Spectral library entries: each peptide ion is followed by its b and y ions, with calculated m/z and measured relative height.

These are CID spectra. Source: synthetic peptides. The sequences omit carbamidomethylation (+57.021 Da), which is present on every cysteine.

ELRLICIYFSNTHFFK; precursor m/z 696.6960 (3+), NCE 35
221.128	1	y3++
243.134	1	b2
289.658	1	y4++
294.181	9	y2
313.205	1	b5++
340.182	2	y5++
393.221	12	b6++
397.203	3	y6++
399.235	2	b3
440.719	6	y7++
441.250	20	y3
449.763	11	b7++
512.319	5	b4
514.253	30	y8++
531.294	14	b8++
578.309	17	y4
595.785	35	y9++
604.828	7	b9++
625.403	13	b5
648.344	12	b10++
652.327	14	y10++
679.356	45	y5
705.366	2	b11++
732.342	7	y11++
755.890	7	b12++
785.434	33	b6
793.399	29	y6
824.419	23	b13++
845.427	4	y13++
880.431	85	y7
897.953	19	b14++
898.518	100	b7
923.477	4	y14++
971.488	40	b15++
980.019	2	y15++
1027.500	75	y8
1061.581	37	b8
1190.563	27	y9
1208.650	8	b9
1295.682	2	b10
1303.647	3	y10
1409.725	1	b11
1463.678	1	y11
1510.772	1	b12
1689.846	1	y13

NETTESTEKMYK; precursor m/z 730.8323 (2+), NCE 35
244.093	16	b2
310.176	16	y2
345.140	8	b3
400.205	1	y6++
441.217	19	y3
446.188	2	b4
508.242	3	y8++
510.728	1	b9++
558.766	9	y9++
569.312	30	y4
575.231	5	b5
576.248	2	b10++
609.290	100	y10++
657.780	3	b11++
662.263	3	b6
673.811	24	y11++
698.354	32	y5
763.310	1	b7
799.402	20	y6
886.434	65	y7
892.353	7	b8
1015.477	40	y8
1020.448	6	b9
1116.524	59	y9
1151.489	25	b10
1217.572	54	y10
1314.552	27	b11
1346.614	1	y11

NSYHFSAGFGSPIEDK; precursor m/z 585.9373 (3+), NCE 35
196.095	1	y3++
202.082	1	b2
251.606	1	b4++
252.637	1	y4++
262.140	7	y2
301.163	23	y5++
325.140	1	b5++
344.679	7	y6++
368.656	1	b6++
373.190	11	y7++
391.182	4	y3
404.175	4	b7++
432.685	7	b8++
446.724	22	y8++
475.235	18	y9++
502.204	4	b4
504.266	4	y4
506.220	75	b9++
510.753	5	y10++
534.730	19	b10++
554.269	1	y11++
578.246	2	b11++
601.319	64	y5
626.773	1	b12++
627.804	2	y12++
649.273	2	b5
683.315	3	b13++
688.351	26	y6
696.333	1	y13++
736.305	6	b6
745.373	100	y7
747.836	10	b14++
777.865	11	y14++
805.350	5	b15++
807.342	20	b7
821.381	5	y15++
864.363	32	b8
892.441	8	y8
949.463	8	y9
1011.432	13	b9
1020.500	1	y10
1068.453	4	b10
1107.532	1	y11
1155.485	6	b11
1254.600	1	y12

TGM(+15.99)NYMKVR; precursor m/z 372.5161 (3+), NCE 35
159.076	9	b2
175.119	4	y1
201.645	2	y3++
267.165	4	y4++
274.187	7	y2
306.112	9	b3
348.697	6	y5++
402.282	9	y3
405.718	17	y6++
420.155	6	b4
421.680	1	b7++
471.215	3	b8++
479.236	100	y7++
507.747	92	y8++
533.323	7	y4
583.218	2	b5
696.386	1	y5
714.259	1	b6
810.429	1	y6
842.354	1	b7
941.422	1	b8

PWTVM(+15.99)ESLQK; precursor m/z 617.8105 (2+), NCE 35
275.171	3	y2
284.139	34	b2
376.186	1	y6++
385.187	11	b3
388.255	3	y3
425.721	1	y7++
475.287	14	y4
476.244	2	y8++
484.255	4	b4
569.284	12	y9++
604.330	10	y5
631.291	3	b5
751.365	26	y6
760.333	6	b6
847.365	4	b7
850.434	25	y7
951.482	100	y8
960.450	5	b8
1088.508	8	b9
1137.561	10	y9

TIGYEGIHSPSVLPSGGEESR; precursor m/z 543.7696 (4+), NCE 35
175.119	1	y1
196.100	1	y3++
215.139	38	b2
260.622	2	y4++
262.151	1	y2
272.160	1	b3
289.132	1	y5++
317.643	5	y6++
361.159	1	y7++
391.194	11	y3
409.686	77	y8++
435.224	12	b4
436.219	13	b8++
466.228	5	y9++
480.236	3	y14+++
520.236	9	y4
528.261	8	b10++
536.937	3	y16+++
559.278	1	y11++
564.266	2	b5
577.258	12	y5
607.804	6	y12++
621.288	56	b6
621.312	56	b12++
634.279	10	y6
634.306	10	y18+++
651.320	2	y13++
653.313	60	y19+++
677.854	100	b13++
719.850	2	y14++
721.311	7	y7
726.380	2	b14++
734.372	3	b7
776.392	1	y15++
798.407	2	b16++
818.364	24	y8
826.918	3	b17++
869.424	1	y17++
871.431	25	b8
891.439	1	b18++
931.448	1	y9
958.463	2	b9
979.466	1	y19++
999.476	1	b20++
1036.008	1	y20++
1055.516	1	b10
1142.548	3	b11
1241.616	2	b12
1354.700	1	b13

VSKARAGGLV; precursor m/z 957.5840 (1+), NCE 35
315.203	1	b3
386.240	2	b4
416.250	1	y5
542.341	13	b5
572.352	3	y6
613.378	3	b6
643.389	4	y7
670.399	2	b7
727.421	4	b8
771.484	4	y8
840.505	18	b9
858.516	100	y9

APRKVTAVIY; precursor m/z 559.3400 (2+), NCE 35
169.097	1	b2
182.081	1	y1
295.165	9	y2
325.198	1	b3
327.208	1	b6++
362.727	2	b7++
394.234	1	y3
397.245	1	y7++
412.261	25	b8++
453.293	2	b4
465.271	1	y4
468.803	100	b9++
475.295	1	y8++
552.362	4	b5
566.318	1	y5
653.409	2	b6
665.387	4	y6
724.446	5	b7
793.482	1	y7
823.515	22	b8
936.599	2	b9
949.583	1	y8